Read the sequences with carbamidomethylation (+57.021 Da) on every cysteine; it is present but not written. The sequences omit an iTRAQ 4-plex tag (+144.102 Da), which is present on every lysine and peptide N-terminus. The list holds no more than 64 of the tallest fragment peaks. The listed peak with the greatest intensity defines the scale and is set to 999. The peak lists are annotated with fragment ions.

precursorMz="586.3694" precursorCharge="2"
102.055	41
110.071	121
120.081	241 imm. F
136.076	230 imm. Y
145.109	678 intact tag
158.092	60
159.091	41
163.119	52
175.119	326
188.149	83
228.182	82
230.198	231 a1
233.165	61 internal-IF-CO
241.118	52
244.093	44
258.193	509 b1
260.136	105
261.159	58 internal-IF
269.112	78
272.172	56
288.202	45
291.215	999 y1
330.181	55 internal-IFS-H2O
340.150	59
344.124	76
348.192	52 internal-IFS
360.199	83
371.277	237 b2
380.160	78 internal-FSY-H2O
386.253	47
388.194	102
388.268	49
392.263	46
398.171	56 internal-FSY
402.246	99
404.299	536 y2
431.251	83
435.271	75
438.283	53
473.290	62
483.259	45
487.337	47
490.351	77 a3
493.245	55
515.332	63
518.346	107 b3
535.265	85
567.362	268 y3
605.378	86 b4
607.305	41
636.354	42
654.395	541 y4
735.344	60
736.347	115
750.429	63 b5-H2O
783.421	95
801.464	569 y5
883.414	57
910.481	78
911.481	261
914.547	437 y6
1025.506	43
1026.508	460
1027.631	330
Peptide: IIFSYIK - 99%
Modifications: only the fixed ones
Molecular formula: C53[13C]6H94N10[15N]2O12
Error: -1.2 ppm
Bonds covered: 6 of 6
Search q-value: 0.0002
Taxon: Mus musculus
Neutral mass: 1170.724 Da
Order not fixed by the main ion series: none

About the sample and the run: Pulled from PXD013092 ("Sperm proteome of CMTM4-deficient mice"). The sample derives from Mus musculus. The protein sample was treated with trypsin for digestion. Source instrument: Q Exactive.